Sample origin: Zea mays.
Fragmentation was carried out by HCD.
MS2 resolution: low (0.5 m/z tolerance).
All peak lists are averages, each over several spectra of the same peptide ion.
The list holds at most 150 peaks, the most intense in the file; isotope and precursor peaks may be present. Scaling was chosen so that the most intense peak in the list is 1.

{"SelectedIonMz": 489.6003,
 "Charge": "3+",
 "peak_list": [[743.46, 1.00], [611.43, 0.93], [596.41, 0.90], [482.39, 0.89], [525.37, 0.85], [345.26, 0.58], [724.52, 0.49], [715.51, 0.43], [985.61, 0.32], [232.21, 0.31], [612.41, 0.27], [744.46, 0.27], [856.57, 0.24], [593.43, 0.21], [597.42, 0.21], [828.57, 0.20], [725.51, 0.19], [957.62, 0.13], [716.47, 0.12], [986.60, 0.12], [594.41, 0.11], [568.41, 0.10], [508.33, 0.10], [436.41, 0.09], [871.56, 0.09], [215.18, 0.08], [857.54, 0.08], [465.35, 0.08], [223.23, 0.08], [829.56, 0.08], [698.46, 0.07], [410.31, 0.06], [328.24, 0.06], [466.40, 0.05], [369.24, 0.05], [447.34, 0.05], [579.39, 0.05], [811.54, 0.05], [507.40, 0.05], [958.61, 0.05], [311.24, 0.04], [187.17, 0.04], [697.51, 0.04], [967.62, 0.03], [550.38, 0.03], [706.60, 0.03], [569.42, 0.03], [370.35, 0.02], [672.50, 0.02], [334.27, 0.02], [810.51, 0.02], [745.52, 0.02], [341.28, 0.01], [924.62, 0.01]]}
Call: RPGVDAFLEHLGR (high)
Formula: C65H103N21O18
Calculated monoisotopic mass: 1465.7790 Da
Explained intensity: 84%
Stretches of unproven order: R1-G3, G12-R13
Fragment annotation: 215.18 [y2-NH3], 232.21 [y2], 311.24 [b3], 328.24 [y3-NH3], 345.26 [y3], 410.31 [b4], 436.41 [y7++], 465.35 [y4-NH3], 482.39 [y4], 507.40 [b5-H2O], 508.33 [b5-NH3], 525.37 [b5], 568.41 [a6], 593.43 [y5-H2O], 596.41 [b6], 597.42 [b6 13C], 611.43 [y5], 612.41 [y5 13C], 724.52 [y6], 743.46 [b7], 744.46 [b7 13C], 828.57 [a8], 856.57 [b8], 857.54 [b8 13C], 871.56 [y7], 957.62 [a9], 967.62 [b9-H2O], 985.61 [b9], 986.60 [b9 13C]